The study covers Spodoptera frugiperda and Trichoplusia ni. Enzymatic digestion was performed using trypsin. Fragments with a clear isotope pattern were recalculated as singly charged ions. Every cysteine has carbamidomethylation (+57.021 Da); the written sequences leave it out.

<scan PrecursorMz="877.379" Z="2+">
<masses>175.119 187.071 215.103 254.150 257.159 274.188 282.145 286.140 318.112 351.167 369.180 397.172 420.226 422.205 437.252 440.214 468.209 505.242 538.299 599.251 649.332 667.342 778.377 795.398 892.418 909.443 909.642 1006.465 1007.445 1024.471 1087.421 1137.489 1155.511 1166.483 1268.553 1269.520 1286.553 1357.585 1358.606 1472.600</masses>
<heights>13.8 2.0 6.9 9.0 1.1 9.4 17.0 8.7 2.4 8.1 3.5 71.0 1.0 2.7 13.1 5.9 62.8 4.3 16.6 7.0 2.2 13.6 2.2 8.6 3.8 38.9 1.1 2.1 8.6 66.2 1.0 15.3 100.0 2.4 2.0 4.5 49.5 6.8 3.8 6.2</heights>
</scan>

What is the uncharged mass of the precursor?
With 1.00728 as the proton mass, (m/z − 1.00728) × 2 = 1752.743 Da.

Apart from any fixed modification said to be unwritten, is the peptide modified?
Modified: yes (cyclisation to pyroglutamate on the N-terminus).

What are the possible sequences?
  [Gln->pyro-Glu]-QAVDAMMDNQETYVR 99%

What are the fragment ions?
1155.51 = y9 | 397.17 = b4 | 1024.47 = y8 | 468.21 = b5 | 1286.55 = y10 | 909.44 = y7 | 282.15 = b3 | 538.30 = y4 | 175.12 = y1 | 667.34 = y5 | 437.25 = y3 | 274.19 = y2 | 254.15 = a3 | 286.14 = int(AVD) | 1007.45 = y8-17 | 795.40 = y6 | 599.25 = b6 | 215.10 = int(VD) | 1357.59 = y11 | 440.21 = a5 | 1269.52 = y10-17 | 892.42 = y7-17 | 369.18 = a4 | 318.11 = int(DAM) | 778.38 = y6-17 | 649.33 = y5-18 | 1006.47 = y8-18 | 1268.55 = y10-18 | 187.07 = int(DA) | 257.16 = y2-17 | 420.23 = y3-17 | 1087.42 = b10

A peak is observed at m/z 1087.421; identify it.
The m/z 1087.421 peak is b10, meaning the first 10 residues (QAVDAMMDNQ), charge 1+.